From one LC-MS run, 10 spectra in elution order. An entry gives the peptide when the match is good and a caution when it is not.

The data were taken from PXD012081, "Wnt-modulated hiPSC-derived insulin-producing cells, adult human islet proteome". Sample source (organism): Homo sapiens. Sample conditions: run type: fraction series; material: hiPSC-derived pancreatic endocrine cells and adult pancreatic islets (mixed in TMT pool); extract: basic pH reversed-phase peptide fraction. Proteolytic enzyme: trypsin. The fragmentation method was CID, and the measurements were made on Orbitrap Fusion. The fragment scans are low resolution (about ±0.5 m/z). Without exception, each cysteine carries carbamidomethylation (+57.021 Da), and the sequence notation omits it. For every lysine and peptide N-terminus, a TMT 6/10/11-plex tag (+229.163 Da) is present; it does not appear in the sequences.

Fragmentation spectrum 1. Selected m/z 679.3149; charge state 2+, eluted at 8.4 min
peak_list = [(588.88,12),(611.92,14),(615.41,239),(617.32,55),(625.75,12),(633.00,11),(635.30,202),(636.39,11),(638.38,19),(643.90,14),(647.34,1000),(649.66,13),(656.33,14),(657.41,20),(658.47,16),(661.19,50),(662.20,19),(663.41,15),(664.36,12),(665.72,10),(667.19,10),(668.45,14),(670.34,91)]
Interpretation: M(+15.99)NM(+15.99)CSAGVAR [toss-up, 60%]
Measured neutral mass: 1356.615 Da
Peak identities: 670.34 [precursor-H2O++]

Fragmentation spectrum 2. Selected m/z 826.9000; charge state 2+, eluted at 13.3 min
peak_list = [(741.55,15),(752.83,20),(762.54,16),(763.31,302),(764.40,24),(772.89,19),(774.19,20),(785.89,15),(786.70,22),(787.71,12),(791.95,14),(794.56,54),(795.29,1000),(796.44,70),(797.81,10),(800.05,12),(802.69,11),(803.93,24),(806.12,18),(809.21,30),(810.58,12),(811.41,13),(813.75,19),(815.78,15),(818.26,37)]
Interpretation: EM(+15.99)QQQELAQM(+15.99)R [toss-up, 60%]
Measured neutral mass: 1651.785 Da
Peak identities: 763.31 [y6]; 764.40 [y6 13C]

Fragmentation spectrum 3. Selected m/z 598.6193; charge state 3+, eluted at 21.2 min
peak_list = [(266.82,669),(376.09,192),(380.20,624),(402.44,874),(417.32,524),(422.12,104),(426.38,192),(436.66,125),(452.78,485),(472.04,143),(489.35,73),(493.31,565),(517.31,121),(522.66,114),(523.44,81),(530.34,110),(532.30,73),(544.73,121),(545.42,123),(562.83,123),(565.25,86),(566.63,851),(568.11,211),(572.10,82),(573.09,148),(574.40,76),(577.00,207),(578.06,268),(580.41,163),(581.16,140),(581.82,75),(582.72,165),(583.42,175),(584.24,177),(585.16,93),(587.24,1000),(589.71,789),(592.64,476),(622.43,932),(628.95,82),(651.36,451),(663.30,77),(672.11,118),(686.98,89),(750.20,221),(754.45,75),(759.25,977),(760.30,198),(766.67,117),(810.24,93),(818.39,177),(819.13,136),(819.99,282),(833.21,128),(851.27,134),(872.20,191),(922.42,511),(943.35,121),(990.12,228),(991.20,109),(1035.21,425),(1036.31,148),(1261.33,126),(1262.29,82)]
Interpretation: DNAGYTALHEACSR [near certain, 99%]
Share of listed intensity explained: 46% | From protein: BCL-6 corepressor-like protein 1 (BCORL1, Q5H9F3) | Measured neutral mass: 1792.836 Da
Peak identities: 380.20 [y6++]; 422.12 [y3]; 436.66 [y7++]; 452.78 [b7-H2O++]; 472.04 [y8++]; 493.31 [y4]; 522.66 [y9++]; 530.34 [b3]; 587.24 [b4]; 592.64 [precursor-H2O+++]; 622.43 [y5]; 651.36 [b10++]; 686.98 [b11++]; 750.20 [b5]; 759.25 [y6]; 760.30 [y6 13C]; 766.67 [b12++]; 810.24 [b13++]; 851.27 [b6]; 872.20 [y7]; 922.42 [b7]; 943.35 [y8]

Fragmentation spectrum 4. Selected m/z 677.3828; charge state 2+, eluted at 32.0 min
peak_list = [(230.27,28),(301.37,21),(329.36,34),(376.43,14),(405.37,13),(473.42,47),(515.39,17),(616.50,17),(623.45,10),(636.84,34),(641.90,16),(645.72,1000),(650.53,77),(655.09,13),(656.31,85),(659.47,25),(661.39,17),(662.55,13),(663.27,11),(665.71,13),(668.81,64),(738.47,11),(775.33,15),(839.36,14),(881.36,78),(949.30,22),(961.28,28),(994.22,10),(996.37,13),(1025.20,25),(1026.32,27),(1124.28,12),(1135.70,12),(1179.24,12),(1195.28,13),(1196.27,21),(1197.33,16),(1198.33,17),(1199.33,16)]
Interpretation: VWTSQM(+15.99)K [very likely, 90%]
Share of listed intensity explained: 3% | From protein: 6-phosphofructo-2-kinase/fructose-2,6-bisphosphatase 4 (PFKFB4, Q16877) | Measured neutral mass: 1352.751 Da
Peak identities: 301.37 [a1]; 329.36 [b1]

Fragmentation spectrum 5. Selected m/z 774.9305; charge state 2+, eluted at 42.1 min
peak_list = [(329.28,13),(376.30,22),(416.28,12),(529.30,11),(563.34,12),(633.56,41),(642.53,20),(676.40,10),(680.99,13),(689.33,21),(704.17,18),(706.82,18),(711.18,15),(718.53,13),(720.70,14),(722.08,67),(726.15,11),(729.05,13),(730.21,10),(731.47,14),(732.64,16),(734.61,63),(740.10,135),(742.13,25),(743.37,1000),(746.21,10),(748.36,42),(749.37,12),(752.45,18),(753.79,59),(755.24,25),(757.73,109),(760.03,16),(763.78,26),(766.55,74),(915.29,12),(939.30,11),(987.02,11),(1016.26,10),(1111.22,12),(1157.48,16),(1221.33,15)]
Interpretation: VYAM(+15.99)YNSVK [likely, 80%]
Measured neutral mass: 1547.846 Da
Peak identities: 376.30 [y1]

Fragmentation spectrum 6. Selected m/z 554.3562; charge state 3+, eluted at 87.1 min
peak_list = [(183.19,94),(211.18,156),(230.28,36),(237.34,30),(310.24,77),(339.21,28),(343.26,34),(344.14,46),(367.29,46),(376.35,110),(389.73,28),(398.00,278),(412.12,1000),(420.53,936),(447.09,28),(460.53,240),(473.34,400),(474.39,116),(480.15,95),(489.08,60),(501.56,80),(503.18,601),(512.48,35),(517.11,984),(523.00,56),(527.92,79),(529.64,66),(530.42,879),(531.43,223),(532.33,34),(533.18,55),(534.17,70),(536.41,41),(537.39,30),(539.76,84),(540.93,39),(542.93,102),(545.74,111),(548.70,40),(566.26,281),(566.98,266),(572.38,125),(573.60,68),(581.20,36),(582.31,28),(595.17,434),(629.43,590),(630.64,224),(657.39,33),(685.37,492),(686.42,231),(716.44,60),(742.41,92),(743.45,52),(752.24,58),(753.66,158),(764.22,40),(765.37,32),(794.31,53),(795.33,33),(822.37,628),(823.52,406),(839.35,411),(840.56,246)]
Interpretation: ITQIHPLVGPK [near certain, 99%]
Share of listed intensity explained: 71% | From protein: Plexin-A3 (PLXNA3, P51805) | Measured neutral mass: 1660.047 Da
Peak identities: 343.26 [b1]; 376.35 [y1]; 412.12 [b5++]; 420.53 [y6++]; 460.53 [b6++]; 473.34 [y2]; 474.39 [y2 13C]; 489.08 [y7++]; 517.11 [b7++]; 530.42 [y3]; 531.43 [y3 13C]; 545.74 [y8++]; 566.26 [b8++]; 572.38 [b3]; 595.17 [b9++]; 629.43 [y4]; 685.37 [b4]; 686.42 [b4 13C]; 742.41 [y5]; 743.45 [y5 13C]; 822.37 [b5]; 823.52 [b5 13C]; 839.35 [y6]

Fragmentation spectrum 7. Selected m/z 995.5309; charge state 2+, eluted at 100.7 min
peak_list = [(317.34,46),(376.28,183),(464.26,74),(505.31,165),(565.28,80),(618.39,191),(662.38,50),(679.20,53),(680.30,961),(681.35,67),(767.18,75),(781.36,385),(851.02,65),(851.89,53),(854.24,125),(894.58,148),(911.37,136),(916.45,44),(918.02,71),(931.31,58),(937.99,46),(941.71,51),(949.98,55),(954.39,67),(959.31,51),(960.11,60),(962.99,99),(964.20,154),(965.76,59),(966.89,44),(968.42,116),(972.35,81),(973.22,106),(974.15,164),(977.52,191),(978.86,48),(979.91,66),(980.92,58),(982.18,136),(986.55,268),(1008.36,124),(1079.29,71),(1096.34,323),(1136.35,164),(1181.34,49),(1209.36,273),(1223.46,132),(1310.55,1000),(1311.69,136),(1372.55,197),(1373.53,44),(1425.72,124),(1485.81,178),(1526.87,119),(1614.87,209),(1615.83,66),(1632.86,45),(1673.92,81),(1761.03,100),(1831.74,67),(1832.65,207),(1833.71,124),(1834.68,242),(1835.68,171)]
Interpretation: SFTDSSGANIYLEK [near certain, 99%]
Share of listed intensity explained: 71% | From protein: Meteorin-like protein (METRNL, Q641Q3) | Measured neutral mass: 1989.047 Da
Peak identities: 317.34 [b1]; 376.28 [y1]; 464.26 [b2]; 505.31 [y2]; 565.28 [b3]; 618.39 [y3]; 662.38 [b4-H2O]; 680.30 [b4]; 681.35 [b4 13C]; 767.18 [b5]; 781.36 [y4]; 854.24 [b6]; 894.58 [y5]; 911.37 [b7]; 954.39 [a8]; 964.20 [b8-H2O]; 982.18 [b8]; 986.55 [precursor-H2O++]; 1008.36 [y6]; 1079.29 [b9-NH3]; 1096.34 [b9]; 1136.35 [y8]; 1209.36 [b10]; 1223.46 [y9]; 1310.55 [y10]; 1311.69 [y10 13C]; 1372.55 [b11]; 1373.53 [b11 13C]; 1425.72 [y11]; 1485.81 [b12]; 1526.87 [y12]; 1614.87 [b13]; 1615.83 [b13 13C]; 1673.92 [y13]

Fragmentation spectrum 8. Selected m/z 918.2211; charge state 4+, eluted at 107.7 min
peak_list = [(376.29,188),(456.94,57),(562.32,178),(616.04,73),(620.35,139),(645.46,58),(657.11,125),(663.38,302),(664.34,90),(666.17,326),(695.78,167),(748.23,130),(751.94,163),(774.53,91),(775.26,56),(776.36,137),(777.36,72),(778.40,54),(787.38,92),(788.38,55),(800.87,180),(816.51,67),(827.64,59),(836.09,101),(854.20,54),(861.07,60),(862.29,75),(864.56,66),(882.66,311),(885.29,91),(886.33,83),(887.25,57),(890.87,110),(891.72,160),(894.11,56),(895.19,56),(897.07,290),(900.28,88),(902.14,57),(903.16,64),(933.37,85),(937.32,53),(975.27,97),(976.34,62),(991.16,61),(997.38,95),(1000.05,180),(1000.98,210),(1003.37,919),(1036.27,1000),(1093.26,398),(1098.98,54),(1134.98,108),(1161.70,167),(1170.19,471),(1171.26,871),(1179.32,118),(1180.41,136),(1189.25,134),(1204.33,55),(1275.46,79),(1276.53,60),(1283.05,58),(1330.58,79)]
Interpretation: M(+15.99)PTFESEETKDTEAPTAPQNSQLTWK [near certain, 99%]
Share of listed intensity explained: 34% | From protein: Striatin-3 (STRN3, Q13033) | Measured neutral mass: 3668.855 Da
Peak identities: 376.29 [y1]; 562.32 [y2]; 645.46 [y3-H2O]; 663.38 [y3]; 664.34 [y3 13C]; 666.17 [y9++]; 751.94 [y11++]; 776.36 [y4]; 777.36 [y4 13C]; 836.09 [y13++]; 885.29 [b11++]; 900.28 [y14++]; 1000.98 [b13++]; 1036.27 [b14++]; 1134.98 [b16++]; 1161.70 [b17-H2O++]; 1283.05 [b19++]; 1330.58 [y9]

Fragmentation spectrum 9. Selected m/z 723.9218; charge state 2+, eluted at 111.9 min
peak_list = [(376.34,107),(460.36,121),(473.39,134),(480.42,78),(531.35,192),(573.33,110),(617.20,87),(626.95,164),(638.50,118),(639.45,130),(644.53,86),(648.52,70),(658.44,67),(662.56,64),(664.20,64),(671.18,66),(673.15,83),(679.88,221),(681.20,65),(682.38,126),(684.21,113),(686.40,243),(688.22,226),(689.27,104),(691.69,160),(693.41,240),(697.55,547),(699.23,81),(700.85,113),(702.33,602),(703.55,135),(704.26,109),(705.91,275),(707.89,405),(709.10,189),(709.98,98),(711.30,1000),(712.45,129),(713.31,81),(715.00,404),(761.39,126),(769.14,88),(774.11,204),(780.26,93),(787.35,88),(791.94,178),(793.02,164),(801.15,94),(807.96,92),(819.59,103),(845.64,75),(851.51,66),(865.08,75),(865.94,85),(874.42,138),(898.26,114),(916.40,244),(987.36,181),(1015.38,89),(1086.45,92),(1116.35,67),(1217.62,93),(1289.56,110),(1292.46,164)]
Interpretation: TELLTEVASVR [near certain, 99%]
Share of listed intensity explained: 21% | From protein: Ankyrin-2 (ANK2, Q01484) | Measured neutral mass: 1445.829 Da
Peak identities: 460.36 [b2]; 531.35 [y5]; 573.33 [b3]; 658.44 [a4]; 686.40 [b4]; 715.00 [precursor-H2O++]; 761.39 [y7]; 787.35 [b5]; 874.42 [y8]; 916.40 [b6]; 987.36 [y9]; 1015.38 [b7]; 1086.45 [b8]; 1116.35 [y10]

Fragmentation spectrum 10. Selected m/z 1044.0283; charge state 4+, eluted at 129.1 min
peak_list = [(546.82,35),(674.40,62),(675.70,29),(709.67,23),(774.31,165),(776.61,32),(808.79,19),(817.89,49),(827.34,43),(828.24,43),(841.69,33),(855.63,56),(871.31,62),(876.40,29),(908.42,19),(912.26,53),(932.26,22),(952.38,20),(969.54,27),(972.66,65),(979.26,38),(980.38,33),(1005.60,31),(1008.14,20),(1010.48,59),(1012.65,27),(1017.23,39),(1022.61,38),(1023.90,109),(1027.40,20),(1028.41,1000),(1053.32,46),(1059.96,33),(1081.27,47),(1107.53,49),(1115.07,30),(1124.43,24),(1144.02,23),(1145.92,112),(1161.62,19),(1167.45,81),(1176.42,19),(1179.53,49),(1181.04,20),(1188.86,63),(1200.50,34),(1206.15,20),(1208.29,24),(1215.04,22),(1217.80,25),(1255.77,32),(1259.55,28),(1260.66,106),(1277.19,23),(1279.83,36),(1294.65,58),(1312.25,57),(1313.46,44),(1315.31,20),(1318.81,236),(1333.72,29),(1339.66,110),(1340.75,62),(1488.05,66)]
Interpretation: DLTDEEKQEYLNEYEAEKIEYNESM(+15.99)K [near certain, 99%]
Share of listed intensity explained: 16% | From protein: SWI/SNF-related matrix-associated actin-dependent regulator of chromatin subfamily E member 1 (SMARCE1, Q969G3) | Measured neutral mass: 4172.084 Da
Peak identities: 674.40 [b4]; 774.31 [b9++]; 1115.07 [b14++]; 1145.92 [b22+++]; 1167.45 [y22+++ or y15-H2O++]; 1179.53 [b15++]; 1260.66 [b25-H2O+++]; 1279.83 [b17++]